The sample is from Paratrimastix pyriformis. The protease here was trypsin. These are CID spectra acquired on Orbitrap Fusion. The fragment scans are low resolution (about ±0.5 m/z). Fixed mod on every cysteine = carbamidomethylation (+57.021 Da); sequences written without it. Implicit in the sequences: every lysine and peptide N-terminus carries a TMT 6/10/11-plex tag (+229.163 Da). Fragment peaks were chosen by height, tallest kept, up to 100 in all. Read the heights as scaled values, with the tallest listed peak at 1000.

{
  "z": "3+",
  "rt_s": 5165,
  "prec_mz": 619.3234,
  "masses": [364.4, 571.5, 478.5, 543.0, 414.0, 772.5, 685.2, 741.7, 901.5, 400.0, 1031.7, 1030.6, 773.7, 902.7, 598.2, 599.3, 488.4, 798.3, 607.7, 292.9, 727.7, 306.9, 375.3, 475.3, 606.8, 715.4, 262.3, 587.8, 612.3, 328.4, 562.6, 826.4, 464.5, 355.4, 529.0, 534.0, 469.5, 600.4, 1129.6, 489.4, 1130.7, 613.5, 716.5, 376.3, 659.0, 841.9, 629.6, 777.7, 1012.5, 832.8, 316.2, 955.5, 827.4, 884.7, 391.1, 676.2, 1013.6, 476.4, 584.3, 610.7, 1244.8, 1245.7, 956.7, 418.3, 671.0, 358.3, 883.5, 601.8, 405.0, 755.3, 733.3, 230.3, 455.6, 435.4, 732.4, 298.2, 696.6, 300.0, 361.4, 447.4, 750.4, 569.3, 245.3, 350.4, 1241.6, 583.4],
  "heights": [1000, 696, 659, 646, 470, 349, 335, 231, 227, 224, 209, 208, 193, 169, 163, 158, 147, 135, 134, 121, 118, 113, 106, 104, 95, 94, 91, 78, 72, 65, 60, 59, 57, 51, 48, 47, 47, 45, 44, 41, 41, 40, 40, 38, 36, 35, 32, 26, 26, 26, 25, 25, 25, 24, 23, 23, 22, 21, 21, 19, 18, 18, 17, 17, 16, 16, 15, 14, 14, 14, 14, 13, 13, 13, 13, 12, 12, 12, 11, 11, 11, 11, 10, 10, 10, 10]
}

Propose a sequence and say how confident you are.
MGGHDVEEGVQILSR
Reliability: very strong, 99%

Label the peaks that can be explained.
364.4 b_5++; 571.5 b_9++; 478.5 b_7++; 543.0 b_8++; 414.0 b_6++; 772.5 y_7; 685.2 b_11++; 741.7 b_12++; 901.5 y_8; 1030.6 y_9; 902.7 y_8 isotope; 488.4 y_4; 306.9 b_4++; 375.3 y_3; 475.3 b_3; 715.4 y_6; 262.3 y_2; 826.4 b_6; 1129.6 y_10; 489.4 y_4 isotope; 716.5 y_6 isotope; 376.3 y_3 isotope; 1012.5 y_9-H2O; 955.5 b_7; 827.4 b_6 isotope; 476.4 b_3 isotope; 584.3 a_4; 956.7 b_7 isotope

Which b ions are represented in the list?
b3, b4, b5, b6, b7, b8, b9, b11 and b12.

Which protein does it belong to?
Acetyl-CoA synthetase (PAPYR_1269, A0ABQ8UX06), residues 547 to 561.

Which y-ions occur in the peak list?
y2, y3, y4, y6, y7, y8, y9 and y10.